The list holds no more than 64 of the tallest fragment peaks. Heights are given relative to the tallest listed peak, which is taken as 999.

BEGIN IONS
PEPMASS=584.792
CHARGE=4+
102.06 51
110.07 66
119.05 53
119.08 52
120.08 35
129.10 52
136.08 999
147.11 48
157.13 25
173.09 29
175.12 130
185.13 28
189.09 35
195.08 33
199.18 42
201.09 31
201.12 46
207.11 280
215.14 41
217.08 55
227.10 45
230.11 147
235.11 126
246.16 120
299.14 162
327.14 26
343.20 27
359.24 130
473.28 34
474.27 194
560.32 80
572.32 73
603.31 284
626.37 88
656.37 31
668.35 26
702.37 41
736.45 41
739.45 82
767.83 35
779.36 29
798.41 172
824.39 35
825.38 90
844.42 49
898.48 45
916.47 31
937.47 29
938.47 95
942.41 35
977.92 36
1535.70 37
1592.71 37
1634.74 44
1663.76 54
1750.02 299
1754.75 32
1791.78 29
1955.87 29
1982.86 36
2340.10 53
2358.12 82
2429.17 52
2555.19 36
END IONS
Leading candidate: IAELGTMHRYEM(+15.99)SGALSGLQR
ID confidence: 50%
Lower-ranked matches: IAELGTM(+15.99)HRYEMSGALSGLQR (40%)
Localization is not certain.
Taxon: Bacillus subtilis
Observed mass: 2335.139 Da
Assigned peaks (first sequence): [(102.06, "imm(E)"), (110.07, "imm(H)"), (136.08, "imm(Y)"), (157.13, "a2"), (175.12, "y1"), (185.13, "b2"), (473.28, "y4"), (560.32, "y5"), (656.37, "y6-NH3"), (1535.70, "b13"), (1592.71, "b14"), (1663.76, "b15")]

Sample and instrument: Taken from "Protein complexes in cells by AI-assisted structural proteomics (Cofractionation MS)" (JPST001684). The material is from Bacillus subtilis subsp. subtilis str. 168. The sample: strain: 168. The proteins underwent trypsin digestion. The instrument used was Q Exactive.